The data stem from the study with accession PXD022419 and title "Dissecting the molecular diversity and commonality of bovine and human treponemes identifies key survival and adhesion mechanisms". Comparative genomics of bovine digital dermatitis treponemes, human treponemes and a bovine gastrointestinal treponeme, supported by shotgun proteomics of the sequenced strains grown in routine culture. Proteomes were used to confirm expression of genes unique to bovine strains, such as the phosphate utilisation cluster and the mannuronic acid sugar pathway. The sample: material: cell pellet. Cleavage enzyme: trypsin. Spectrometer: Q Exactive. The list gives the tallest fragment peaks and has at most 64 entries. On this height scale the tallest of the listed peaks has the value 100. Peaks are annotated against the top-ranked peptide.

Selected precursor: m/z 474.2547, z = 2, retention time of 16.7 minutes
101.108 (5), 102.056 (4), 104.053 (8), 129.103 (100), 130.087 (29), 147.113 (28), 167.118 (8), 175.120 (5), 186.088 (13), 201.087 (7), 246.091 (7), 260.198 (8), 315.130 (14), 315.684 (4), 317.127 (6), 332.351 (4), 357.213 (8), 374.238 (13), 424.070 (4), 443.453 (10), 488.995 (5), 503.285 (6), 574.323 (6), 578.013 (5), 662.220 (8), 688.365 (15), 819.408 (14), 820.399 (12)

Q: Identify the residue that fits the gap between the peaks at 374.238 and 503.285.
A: Measured gap 129.047 versus residue mass 129.043: a match to glutamate (E).

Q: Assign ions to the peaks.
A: 147.11 -> y1 +K, 260.20 -> y2 +L, 374.24 -> y3 +N, 503.29 -> y4 +E, 574.32 -> y5 +A, 688.37 -> y6 +N, 819.41 -> y7 +M, 129.10 -> y1-H2O, 130.09 -> y1-NH3, 357.21 -> y3-NH3, 101.11 -> a1, 315.13 -> int. NAE, 317.13 -> int. MNA, 102.06 -> imm(E), 104.05 -> imm(M)

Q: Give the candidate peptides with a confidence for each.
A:
  KMNAENLK (prob. 0.99)